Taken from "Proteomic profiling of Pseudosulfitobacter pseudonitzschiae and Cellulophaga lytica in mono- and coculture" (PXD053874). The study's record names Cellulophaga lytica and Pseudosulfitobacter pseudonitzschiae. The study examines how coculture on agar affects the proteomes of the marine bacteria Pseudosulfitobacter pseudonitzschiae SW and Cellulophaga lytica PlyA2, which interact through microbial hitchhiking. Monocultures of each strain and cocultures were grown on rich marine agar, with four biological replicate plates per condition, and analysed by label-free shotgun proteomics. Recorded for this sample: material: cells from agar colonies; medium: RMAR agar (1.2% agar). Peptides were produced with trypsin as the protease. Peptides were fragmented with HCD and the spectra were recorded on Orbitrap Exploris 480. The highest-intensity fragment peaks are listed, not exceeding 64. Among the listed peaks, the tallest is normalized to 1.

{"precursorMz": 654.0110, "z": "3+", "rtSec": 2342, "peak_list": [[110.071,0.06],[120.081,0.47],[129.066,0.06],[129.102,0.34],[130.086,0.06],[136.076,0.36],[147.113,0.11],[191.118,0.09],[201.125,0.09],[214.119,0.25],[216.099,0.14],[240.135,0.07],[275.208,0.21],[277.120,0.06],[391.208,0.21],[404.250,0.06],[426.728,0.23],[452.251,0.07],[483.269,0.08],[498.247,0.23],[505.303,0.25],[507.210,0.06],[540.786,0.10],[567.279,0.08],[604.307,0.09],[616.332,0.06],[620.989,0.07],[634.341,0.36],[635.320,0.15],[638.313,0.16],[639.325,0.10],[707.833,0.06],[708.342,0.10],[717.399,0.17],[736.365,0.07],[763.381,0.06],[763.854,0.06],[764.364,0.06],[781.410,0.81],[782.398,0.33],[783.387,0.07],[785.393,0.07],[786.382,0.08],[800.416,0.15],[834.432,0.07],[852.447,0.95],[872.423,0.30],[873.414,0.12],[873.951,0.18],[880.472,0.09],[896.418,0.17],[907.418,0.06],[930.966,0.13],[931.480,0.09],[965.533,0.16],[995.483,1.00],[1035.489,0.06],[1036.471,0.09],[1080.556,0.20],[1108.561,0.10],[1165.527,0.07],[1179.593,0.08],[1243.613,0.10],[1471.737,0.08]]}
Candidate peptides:
1) VNFKDLYDIAFETEKK, 99%
Mods: none | Elemental formula: C91H138N20O28 | Species: Cellulophaga lytica | Precursor neutral mass: 1959.011 Da
Ions assigned: imm. F at 120.081, y1-H2O+ at 129.102, y1-NH3+ at 130.086, imm. Y at 136.076, y1+ at 147.113, b2+ at 214.119, y2+ at 275.208, int FE at 277.120, y6++ at 391.208, y3+ at 404.250, y7++ at 426.728, y8++ at 483.269, b8++ at 498.247, y4+ at 505.303, int DLYD at 507.210, y9++ at 540.786, b5+ at 604.307, y5-H2O+ at 616.332, y15+++ at 620.989, y5+ at 634.341, b6+ at 717.399, y12++ at 736.365, y6+ at 781.410, y13++ at 800.416, y7-H2O+ at 834.432, y7+ at 852.447, y14++ at 873.951, y15++ at 930.966, y8+ at 965.533, b8+ at 995.483, y9+ at 1080.556, b9+ at 1108.561, b10+ at 1179.593, y10+ at 1243.613, y12+ at 1471.737